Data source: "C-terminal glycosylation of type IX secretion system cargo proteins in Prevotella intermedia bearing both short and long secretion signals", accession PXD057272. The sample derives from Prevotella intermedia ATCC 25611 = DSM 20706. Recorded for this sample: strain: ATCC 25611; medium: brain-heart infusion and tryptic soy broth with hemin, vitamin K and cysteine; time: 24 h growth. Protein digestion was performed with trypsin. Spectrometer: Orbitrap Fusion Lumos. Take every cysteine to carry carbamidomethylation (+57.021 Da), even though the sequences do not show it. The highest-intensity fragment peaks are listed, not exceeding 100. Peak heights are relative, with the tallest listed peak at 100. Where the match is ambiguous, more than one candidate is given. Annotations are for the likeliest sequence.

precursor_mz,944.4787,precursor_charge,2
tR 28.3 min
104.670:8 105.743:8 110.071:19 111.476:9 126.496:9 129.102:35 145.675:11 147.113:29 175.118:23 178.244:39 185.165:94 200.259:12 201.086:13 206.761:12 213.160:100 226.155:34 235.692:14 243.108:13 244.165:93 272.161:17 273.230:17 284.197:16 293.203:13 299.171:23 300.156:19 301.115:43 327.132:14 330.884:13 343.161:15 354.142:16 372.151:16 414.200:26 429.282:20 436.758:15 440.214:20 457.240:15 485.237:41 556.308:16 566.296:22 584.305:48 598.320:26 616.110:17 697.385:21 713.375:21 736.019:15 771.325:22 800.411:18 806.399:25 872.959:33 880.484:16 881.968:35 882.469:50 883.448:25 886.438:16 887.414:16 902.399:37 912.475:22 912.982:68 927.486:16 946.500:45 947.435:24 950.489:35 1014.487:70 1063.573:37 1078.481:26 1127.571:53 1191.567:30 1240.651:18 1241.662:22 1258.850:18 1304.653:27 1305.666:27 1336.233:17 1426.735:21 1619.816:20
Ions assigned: 147.113 = y1; 244.165 = y2; 429.282 = y4; 713.375 = y6; 800.411 = y7; 947.435 = y8; 1078.481 = y9; 1191.567 = y10; 1304.653 = y11; 213.160 = b2; 284.197 = b3; 584.305 = b7; 697.385 = b8; 129.102 = y1-H2O; 226.155 = y2-H2O; 883.448 = y8-CH4SO; 1014.487 = y9-CH4SO; 1127.571 = y10-CH4SO; 1240.651 = y11-CH4SO; 886.438 = y17-NH3(2+); 566.296 = b7-H2O; 185.165 = a2; 556.308 = a7; 912.475 = parent-CH4SO(2+); 299.171 = internal GGAL; 300.156 = internal LAD; 301.115 = internal ADGG; 110.071 = imm(H); 1241.662 = y11-CH4SO isotope; 1305.666 = y11 isotope
Peptide: VLADGGALIMM[Oxidation]SHM[Oxidation]GKPK
Confidence in the match: 0.80
Lower-ranked matches: VLADGGALIM[Oxidation]MSHM[Oxidation]GKPK, 0.15
Protein: Phosphoglycerate kinase (pgk, A0A2D3L615)
Residues: 45-62
Observed mass: 1886.943 Da